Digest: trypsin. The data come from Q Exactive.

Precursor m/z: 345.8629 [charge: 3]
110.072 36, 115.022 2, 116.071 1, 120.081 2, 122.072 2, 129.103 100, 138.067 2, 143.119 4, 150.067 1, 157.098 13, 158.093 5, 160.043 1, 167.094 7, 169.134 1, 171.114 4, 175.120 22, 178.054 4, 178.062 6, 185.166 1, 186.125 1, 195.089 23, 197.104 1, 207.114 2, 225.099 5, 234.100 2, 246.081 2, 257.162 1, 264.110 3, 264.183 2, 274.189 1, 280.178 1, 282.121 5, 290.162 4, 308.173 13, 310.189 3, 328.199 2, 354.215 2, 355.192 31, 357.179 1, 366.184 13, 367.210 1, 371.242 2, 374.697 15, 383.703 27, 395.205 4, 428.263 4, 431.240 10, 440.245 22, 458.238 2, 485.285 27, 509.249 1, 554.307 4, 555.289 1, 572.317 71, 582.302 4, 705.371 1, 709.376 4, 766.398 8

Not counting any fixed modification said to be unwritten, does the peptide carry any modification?
Negative.

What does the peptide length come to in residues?
Residues: 11.

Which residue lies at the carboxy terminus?
Arginine, written R.

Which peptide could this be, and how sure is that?
1) GVIGHSGGPVR | 0.99

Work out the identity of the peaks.
y1 +R 175.120
y2 +V 274.189
y3 +P 371.242
y3++ 186.125
y4 +G 428.263
y5 +G 485.285
y6 +S 572.317
y7 +H 709.376
y7++ 355.192
y8 +G 766.398
y8++ 383.703
y9++ +I 440.245
b2 +GV 157.098
y1-NH3 158.093
y2-NH3 257.162
y3-NH3 354.215
y6-H2O 554.307
y6-NH3 555.289
y8-H2O++ 374.697
a2 129.103
int(IG-CO) 143.119
int(GH-CO) 167.094
int(IG) 171.114
int(GH) 195.089
int(HS-CO) 197.104
int(HS) 225.099
int(GHS-H2O) 264.110
int(GHS) 282.121
int(IGH) 308.173
int(IGHS) 395.205
Imm-H 110.072